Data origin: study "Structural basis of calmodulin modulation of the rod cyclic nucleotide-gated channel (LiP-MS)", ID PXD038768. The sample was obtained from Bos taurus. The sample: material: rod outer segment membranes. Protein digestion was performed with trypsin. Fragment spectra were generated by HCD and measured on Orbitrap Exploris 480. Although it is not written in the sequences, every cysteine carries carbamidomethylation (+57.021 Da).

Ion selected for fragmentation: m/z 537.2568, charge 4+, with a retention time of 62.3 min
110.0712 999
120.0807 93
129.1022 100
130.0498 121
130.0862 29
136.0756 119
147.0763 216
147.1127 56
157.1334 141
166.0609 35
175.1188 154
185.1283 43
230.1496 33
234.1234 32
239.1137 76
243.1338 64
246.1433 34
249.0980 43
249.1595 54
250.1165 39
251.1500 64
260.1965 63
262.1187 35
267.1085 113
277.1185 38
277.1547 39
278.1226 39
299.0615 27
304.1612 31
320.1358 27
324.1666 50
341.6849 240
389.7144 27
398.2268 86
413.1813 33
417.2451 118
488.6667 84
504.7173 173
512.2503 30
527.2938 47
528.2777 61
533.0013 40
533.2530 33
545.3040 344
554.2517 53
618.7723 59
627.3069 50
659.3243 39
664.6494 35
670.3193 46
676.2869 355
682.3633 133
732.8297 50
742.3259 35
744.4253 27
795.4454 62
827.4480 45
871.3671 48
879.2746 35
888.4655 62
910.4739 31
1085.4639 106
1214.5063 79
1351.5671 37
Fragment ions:
Imm-H: 110.0712
b11 2+: 676.2869
y4: 545.3040
y5 2+: 341.6849
b8 2+: 504.7173
y1: 175.1188
y5: 682.3633
y3: 417.2451
b2: 267.1085
Imm-F: 120.0807
y6 2+: 398.2268
a2: 239.1137
LH internal: 251.1500
LE internal: 243.1338
y6: 795.4454
y4-NH3: 528.2777
b10 2+: 618.7723
b9 2+: 554.2517
y10 2+: 627.3069
b12 2+: 732.8297
y4-H2O: 527.2938
y16 3+: 670.3193
b2-H2O: 249.0980
precursor-NH3 4+: 533.0013
b11: 1351.5671
precursor-NH3 4+ 13C: 533.2530
y2: 304.1612
y7: 910.4739
b3-H2O: 320.1358
y6-NH3 2+: 389.7144
Candidate peptides:
#1 HEAHRDFDVEDLHQLER (confidence 0.99)
Modified residues: none; Precursor mass error: -0.3 ppm; Explained intensity: 65%; Species: Bos taurus; Precursor neutral mass: 2144.998 Da; Order taken from the database: A3-F7